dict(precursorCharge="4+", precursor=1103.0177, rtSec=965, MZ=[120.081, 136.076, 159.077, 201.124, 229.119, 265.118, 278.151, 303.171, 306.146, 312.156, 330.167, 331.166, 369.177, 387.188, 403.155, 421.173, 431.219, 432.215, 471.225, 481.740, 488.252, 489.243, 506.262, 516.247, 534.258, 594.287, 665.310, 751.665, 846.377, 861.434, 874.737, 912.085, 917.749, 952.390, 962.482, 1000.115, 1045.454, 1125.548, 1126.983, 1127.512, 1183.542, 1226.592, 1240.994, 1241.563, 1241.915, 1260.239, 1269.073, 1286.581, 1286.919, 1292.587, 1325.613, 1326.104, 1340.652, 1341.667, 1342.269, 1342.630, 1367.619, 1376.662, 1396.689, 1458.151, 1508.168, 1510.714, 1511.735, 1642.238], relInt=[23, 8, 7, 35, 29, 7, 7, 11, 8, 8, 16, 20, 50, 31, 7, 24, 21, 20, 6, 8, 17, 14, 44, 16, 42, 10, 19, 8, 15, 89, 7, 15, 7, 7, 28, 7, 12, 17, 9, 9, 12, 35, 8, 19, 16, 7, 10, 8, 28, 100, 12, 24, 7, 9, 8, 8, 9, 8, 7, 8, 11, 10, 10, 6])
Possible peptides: {"DLTGFPGPLNDQDNEDC[Carbamidomethyl]INRHNVYINGITYTPVSSTNEK at M+1": "likely, 75%", "DLTGFPGPLNDQDNEDC[Carbamidomethyl]INRHNVYIN[Deamidated]GITYTPVSSTNEK": "long shot, 10%", "anything else": "long shot, 15%"}
Either deamidation, or the instrument picked a heavier isotope.
Protein: Alpha-2-macroglobulin (A2M, P01023) | Observed mass: 4408.042 Da (M+1 peak)
Fragment ions (top candidate):
665.310  y6+
861.434  y8+ +PV
431.219  y8++
962.482  y9+ +T
481.740  y9++
1125.548  y10+ +Y
1226.592  y11+ +T
1396.689  y13+ +GI
1340.652  y23++
229.119  b2+ +DL
330.167  b3+ +T
387.188  b4+ +G
534.258  b5+ +F
874.737  b23+++
312.156  b3-H2O+
369.177  b4-H2O+
516.247  b5-H2O+
201.124  a2+
506.262  a5+
159.077  internal-TG
265.118  internal-TY
306.146  internal-TGF
594.287  internal-PGPLND
120.081  Imm-F
136.076  Imm-Y

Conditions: The sample derives from Homo sapiens. The sample was digested using trypsin. Fragmentation | HCD.